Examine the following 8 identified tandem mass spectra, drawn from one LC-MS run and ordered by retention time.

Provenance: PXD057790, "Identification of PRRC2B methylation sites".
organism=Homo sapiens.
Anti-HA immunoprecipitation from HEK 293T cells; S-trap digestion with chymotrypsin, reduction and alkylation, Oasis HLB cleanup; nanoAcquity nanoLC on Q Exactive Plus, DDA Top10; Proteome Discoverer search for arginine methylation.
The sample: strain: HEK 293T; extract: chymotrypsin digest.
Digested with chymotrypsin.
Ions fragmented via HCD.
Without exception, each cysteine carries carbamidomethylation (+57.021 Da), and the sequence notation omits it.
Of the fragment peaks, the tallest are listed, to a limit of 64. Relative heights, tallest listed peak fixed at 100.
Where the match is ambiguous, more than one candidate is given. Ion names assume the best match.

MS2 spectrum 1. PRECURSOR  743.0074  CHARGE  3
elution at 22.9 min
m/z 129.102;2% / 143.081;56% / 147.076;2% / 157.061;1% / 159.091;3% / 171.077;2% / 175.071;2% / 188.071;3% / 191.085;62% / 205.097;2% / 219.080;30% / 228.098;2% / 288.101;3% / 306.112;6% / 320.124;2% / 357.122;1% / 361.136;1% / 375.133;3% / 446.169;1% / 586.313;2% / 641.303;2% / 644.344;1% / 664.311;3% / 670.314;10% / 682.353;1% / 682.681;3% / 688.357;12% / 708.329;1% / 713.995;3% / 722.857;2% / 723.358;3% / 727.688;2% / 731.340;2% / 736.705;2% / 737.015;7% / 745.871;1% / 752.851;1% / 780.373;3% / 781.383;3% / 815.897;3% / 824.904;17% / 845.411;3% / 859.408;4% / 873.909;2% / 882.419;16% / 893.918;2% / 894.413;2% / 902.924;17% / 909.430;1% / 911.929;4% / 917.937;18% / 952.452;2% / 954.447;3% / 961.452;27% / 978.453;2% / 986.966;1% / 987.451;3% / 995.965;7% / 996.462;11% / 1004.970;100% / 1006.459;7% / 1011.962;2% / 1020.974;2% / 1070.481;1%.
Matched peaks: y1 +W (205.097), y2 +D (320.124), y11²⁺ (688.357), y12²⁺ +D (745.871), y13²⁺ +A (781.383), y14²⁺ +S (824.904), y15²⁺ +D (882.419), y16²⁺ +A (917.937), y17²⁺ +S (961.452), y17³⁺ (641.303), y18²⁺ +S (1004.970), y18³⁺ (670.314), y19²⁺ +M (1070.481), y19³⁺ (713.995), b2 +SM (219.080), b3 +S (306.112), b18²⁺ (954.447), b19²⁺ +D (1011.962), y14-H2O²⁺ (815.897), y15-NH3²⁺ (873.909), y16-NH3²⁺ (909.430), y17-H2O²⁺ (952.452), y18-H2O²⁺ (995.965), y18-NH3²⁺ (996.462), b3-H2O (288.101), b4-H2O (375.133), b5-H2O (446.169), a2 (191.085), int. SS-CO (147.076), int. SS-H2O (157.061), int. SS (175.071), int. SSAD (361.136), imm. W (159.091)
Top candidate: SMSSADSADAKRTREEGKDW
Posterior probability: 99%
Mods: none | Protein match: Protein PRRC2B (PRRC2B, Q5JSZ5) | Measured neutral mass: 2226.000 Da

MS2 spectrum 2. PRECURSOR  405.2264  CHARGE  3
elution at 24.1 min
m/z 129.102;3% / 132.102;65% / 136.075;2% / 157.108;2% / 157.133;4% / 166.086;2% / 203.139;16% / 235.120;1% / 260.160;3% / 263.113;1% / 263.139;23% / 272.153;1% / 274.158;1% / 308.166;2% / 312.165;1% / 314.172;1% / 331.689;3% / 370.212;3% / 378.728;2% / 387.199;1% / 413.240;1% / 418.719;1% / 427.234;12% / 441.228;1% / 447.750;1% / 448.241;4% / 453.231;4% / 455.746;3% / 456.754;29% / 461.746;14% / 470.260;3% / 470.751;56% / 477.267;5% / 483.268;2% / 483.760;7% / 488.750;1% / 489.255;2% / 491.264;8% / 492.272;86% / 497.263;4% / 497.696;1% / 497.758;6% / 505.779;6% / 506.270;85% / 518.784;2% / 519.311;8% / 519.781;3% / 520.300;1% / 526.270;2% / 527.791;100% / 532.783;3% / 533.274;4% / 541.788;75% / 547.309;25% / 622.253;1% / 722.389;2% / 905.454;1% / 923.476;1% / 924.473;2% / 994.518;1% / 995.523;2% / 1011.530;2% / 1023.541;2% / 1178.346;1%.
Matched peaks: y1 +L (132.102), y2 +A (203.139), b3 +RTE (387.199), b4²⁺ +R (272.153), b6²⁺ +PV (370.212), b7²⁺ +N (427.234), b8²⁺ +S (470.751), b9 +A (1011.530), b9²⁺ (506.270), b10²⁺ +A (541.788), b4-NH3 (526.270), b5-NH3²⁺ (312.165), b6-NH3 (722.389), b7-NH3²⁺ (418.719), b8-NH3 (923.476), b8-H2O²⁺ (461.746), b9-H2O²⁺ (497.263), b9-NH3²⁺ (497.758), b10-H2O²⁺ (532.783), b10-NH3²⁺ (533.274)
Top candidate: RTERPVNSAAL
Posterior probability: 99%
Mods: none | Protein match: Eukaryotic translation initiation factor 3 subunit I (EIF3I, Q13347) | Measured neutral mass: 1212.657 Da

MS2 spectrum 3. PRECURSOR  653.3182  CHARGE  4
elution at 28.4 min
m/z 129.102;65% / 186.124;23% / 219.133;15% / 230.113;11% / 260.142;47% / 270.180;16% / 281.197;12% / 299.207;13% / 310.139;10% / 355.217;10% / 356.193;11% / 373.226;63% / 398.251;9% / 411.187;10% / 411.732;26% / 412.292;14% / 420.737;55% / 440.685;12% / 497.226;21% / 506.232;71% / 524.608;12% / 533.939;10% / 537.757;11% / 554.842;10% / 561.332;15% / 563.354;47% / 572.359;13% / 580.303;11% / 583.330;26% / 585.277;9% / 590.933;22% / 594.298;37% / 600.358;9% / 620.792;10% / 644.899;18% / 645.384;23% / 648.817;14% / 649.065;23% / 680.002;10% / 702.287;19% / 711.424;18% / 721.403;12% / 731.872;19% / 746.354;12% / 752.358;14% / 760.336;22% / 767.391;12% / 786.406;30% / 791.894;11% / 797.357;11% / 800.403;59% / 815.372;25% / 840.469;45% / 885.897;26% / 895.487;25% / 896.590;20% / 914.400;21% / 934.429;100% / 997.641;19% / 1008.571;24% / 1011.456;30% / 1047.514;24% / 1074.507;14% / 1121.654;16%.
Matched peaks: y2 +SL (219.133), y3 +H (356.193), y7 (760.336), y9 +PG (914.400), y10 +P (1011.456), y10²⁺ (506.232), y18²⁺ (885.897), y18³⁺ (590.933), b3 +RLQ (398.251), b5 +GQ (583.330), b6 +K (711.424), b7 +E (840.469), b7²⁺ (420.737), b14²⁺ (731.872), b15²⁺ +H (800.403), b15³⁺ (533.939), b22³⁺ (752.358), y10-H2O²⁺ (497.226), b7-H2O²⁺ (411.732), b15-NH3²⁺ (791.894), prec-H2O⁴⁺ (648.817), prec-NH3⁴⁺ (649.065)
Top candidate: RLQGQKEPGDQGPAHPPGADMSHSL
Posterior probability: 90%
Mods: none | Protein match: Small ribosomal subunit protein uS2m (MRPS2, Q9Y399) | Measured neutral mass: 2609.244 Da

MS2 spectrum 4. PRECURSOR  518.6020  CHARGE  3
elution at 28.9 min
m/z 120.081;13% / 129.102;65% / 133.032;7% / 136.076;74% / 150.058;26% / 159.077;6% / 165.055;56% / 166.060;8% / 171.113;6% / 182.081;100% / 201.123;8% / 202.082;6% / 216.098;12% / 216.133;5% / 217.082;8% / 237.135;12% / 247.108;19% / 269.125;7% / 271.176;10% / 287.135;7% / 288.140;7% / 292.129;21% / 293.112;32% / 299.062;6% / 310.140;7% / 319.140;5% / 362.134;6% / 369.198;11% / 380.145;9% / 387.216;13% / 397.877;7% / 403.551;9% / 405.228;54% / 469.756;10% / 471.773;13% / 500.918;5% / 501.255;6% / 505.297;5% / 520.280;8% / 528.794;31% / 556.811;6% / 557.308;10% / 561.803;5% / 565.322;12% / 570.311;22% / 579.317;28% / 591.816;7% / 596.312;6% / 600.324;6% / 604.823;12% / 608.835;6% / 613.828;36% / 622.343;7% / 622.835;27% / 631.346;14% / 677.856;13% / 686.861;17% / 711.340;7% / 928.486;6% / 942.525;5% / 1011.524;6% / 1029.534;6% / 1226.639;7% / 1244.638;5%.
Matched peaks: y1 +Y (182.081), y2 +Q (310.140), b2 +KS (216.133), b9 (942.525), b9²⁺ (471.773), b10²⁺ +N (528.794), b11²⁺ +T (579.317), b12²⁺ +S (622.835), b13²⁺ +Q (686.861), y2-H2O (292.129), y2-NH3 (293.112), y3-NH3 (380.145), b10-NH3²⁺ (520.280), b11-H2O²⁺ (570.311), b12-H2O (1226.639), b12-H2O²⁺ (613.828), b13-H2O²⁺ (677.856), int. GL (171.113), int. NT (216.098), imm. Y (136.076)
Top candidate: KSGLGRITENTSQY
Posterior probability: 90%
Mods: none | Protein match: 60S ribosome subunit biogenesis protein NIP7 homolog (NIP7, Q9Y221) | Measured neutral mass: 1552.784 Da

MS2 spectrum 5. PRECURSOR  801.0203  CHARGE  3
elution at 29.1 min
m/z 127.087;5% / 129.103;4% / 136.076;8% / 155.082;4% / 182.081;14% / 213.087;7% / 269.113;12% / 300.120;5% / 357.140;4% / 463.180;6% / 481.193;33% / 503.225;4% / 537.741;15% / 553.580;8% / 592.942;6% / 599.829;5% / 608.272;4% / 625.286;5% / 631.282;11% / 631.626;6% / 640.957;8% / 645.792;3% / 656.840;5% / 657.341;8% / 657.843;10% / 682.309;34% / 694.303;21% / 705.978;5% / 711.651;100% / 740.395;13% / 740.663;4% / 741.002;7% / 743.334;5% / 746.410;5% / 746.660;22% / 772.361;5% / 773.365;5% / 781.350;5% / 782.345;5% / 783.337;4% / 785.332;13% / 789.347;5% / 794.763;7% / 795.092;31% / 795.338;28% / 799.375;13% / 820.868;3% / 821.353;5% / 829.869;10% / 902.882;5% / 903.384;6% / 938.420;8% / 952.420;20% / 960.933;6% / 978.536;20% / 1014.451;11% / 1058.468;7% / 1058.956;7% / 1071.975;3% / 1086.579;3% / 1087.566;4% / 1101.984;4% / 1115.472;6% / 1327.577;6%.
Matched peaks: y1 +Y (182.081), y2 +S (269.113), y4 +PD (481.193), y8 (1014.451), y11 +PTD (1327.577), b2 +GP (155.082), b4 +SD (357.140), b10²⁺ (537.741), b13²⁺ +PTD (694.303), b14²⁺ +R (772.361), b15²⁺ +D (829.869), b17²⁺ +YV (960.933), y4-H2O (463.180), y19-NH3²⁺ (1115.472), b15-H2O²⁺ (820.868), b15-NH3²⁺ (821.353), b16-NH3²⁺ (902.882), b17-NH3²⁺ (952.420), b19-NH3²⁺ (1058.468), b20-NH3²⁺ (1101.984), a2 (127.087), prec-NH3³⁺ (795.338), int. PSD (300.120), imm. Y (136.076), b16-NH3²⁺+i (903.384)
Top candidate: GPSDTCGSRRPTDRDYVPDSY
Posterior probability: 90%
Mods: only the fixed ones | Protein match: Protein PRRC2B (PRRC2B, Q5JSZ5) | Measured neutral mass: 2400.039 Da

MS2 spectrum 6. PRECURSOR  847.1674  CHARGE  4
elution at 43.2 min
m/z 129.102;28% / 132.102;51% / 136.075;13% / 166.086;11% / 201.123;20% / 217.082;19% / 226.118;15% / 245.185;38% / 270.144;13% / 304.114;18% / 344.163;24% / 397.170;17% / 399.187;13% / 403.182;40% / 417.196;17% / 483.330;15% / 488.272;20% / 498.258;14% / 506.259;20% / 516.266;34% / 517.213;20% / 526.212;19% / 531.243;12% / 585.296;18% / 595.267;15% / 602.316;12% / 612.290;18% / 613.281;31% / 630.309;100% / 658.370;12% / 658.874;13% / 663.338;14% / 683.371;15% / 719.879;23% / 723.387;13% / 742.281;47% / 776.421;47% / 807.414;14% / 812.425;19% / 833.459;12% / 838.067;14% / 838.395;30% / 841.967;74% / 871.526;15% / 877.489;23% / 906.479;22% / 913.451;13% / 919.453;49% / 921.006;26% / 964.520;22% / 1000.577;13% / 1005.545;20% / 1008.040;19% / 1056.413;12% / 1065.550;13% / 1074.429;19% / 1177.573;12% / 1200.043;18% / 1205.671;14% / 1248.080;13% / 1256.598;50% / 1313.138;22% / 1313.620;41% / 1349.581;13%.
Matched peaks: y1 +L (132.102), y2 +L (245.185), y7 (871.526), y14²⁺ (841.967), y15²⁺ +A (877.489), y16²⁺ +S (921.006), y17²⁺ +S (964.520), y18²⁺ +S (1008.040), y19²⁺ +D (1065.550), y25³⁺ (919.453), b2 +IS (201.123), b4 +SE (417.196), b5 +V (516.266), b6 +N (630.309), y14-NH3²⁺ (833.459), b3-H2O (270.144), b4-H2O (399.187), b5-H2O (498.258), b6-NH3 (613.281), a5 (488.272), a6 (602.316), int. SE (217.082), int. SSE (304.114), int. PPSD (397.170), int. SSEV (403.182), int. KQLL (483.330), int. PPSDE (526.212), int. PSKEQL (683.371)
Top candidate: ISSEVNPPSDETDSSSAPSKEQLEQEKQLLL
Posterior probability: 90%
Mods: none | Protein match: Eukaryotic translation initiation factor 4 gamma 2 (EIF4G2, P78344) | Measured neutral mass: 3384.640 Da

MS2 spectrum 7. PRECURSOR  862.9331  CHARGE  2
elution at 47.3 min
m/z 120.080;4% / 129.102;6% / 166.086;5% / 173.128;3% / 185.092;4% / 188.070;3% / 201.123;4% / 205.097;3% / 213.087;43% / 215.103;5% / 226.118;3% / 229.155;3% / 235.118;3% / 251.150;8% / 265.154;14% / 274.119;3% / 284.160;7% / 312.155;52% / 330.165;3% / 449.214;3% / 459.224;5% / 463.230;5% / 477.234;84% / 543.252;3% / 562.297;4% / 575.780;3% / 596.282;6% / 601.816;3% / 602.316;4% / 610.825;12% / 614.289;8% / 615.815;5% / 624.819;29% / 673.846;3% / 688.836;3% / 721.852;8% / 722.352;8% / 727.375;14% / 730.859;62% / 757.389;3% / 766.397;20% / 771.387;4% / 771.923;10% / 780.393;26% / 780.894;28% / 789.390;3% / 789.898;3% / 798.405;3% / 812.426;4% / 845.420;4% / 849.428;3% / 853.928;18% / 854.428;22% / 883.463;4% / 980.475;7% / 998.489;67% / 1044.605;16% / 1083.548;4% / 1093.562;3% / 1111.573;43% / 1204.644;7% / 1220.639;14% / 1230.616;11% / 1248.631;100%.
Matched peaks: y1 +F (166.086), y2 +V (265.154), y4 +PD (477.234), y5 +H (614.289), y6 +L (727.375), y10 (1083.548), y14²⁺ (798.405), b4 (543.252), b7 +VGL (812.426), b8 +A (883.463), b9 +D (998.489), b10 +L (1111.573), b11 +H (1248.631), b11²⁺ (624.819), b13²⁺ +PD (730.859), b14²⁺ +V (780.393), y4-H2O (459.224), y5-H2O (596.282), y14-NH3²⁺ (789.898), b9-H2O (980.475), b10-H2O (1093.562), b11-H2O (1230.616), b11-H2O²⁺ (615.815), b13-H2O²⁺ (721.852), b13-NH3²⁺ (722.352), b14-H2O²⁺ (771.387), a11 (1220.639), prec-H2O²⁺ (853.928), int. PD-CO (185.092), int. PD (213.087), int. DV (215.103), int. HP (235.118), int. LH (251.150), int. PDV (312.155), int. HPDV (449.214), int. DLHP (463.230), imm. F (120.080), b14²⁺+i (780.894), prec-H2O²⁺+i (854.428)
Top candidate: EQERVGLADLHPDVF
Posterior probability: 99%
Mods: none | Protein match: Large ribosomal subunit protein uL4m (MRPL4, Q9BYD3) | Measured neutral mass: 1723.852 Da

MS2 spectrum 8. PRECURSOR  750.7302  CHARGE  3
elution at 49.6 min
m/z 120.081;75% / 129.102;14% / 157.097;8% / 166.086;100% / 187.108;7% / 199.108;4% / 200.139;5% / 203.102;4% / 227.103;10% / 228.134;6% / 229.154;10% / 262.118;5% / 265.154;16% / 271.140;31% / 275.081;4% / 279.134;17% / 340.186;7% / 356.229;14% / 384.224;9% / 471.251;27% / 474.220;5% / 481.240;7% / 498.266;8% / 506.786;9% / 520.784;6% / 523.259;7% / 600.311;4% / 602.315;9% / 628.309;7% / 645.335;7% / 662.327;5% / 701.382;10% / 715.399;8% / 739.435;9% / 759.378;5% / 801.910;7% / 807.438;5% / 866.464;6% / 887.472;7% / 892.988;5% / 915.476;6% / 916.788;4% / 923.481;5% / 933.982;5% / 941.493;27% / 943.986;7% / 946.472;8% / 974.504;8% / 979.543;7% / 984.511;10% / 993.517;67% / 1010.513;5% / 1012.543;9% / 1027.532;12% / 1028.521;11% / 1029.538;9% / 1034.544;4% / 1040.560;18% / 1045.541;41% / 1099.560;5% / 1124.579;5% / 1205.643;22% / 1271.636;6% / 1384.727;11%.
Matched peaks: y1 +F (166.086), y2 +V (265.154), y8 (866.464), y9 +L (979.543), y11 +PE (1205.643), y17²⁺ (933.982), b2 +VG (157.097), b3 +N (271.140), b4 +L (384.224), b5 +N (498.266), b6 +F (645.335), b7 +N (759.378), b8 +K (887.472), b9 +S (974.504), b10 +A (1045.541), b12 +PE (1271.636), b13 +L (1384.727), b15²⁺ +KT (807.438), b19²⁺ (993.517), b5-NH3 (481.240), b6-NH3 (628.309), b10-H2O (1027.532), b10-NH3 (1028.521), b11-H2O (1124.579), b19-H2O²⁺ (984.511), b20-NH3²⁺ (1034.544), a2 (129.102), a4 (356.229), int. PE-CO (199.108), int. NL-CO (200.139), int. PE (227.103), int. NL (228.134), int. NF (262.118), int. PEL (340.186), imm. F (120.081)
Top candidate: VGNLNFNKSAPELKTGISDVF
Posterior probability: 99%
Mods: none | Protein match: Nucleolin (NCL, P19338) | Measured neutral mass: 2249.169 Da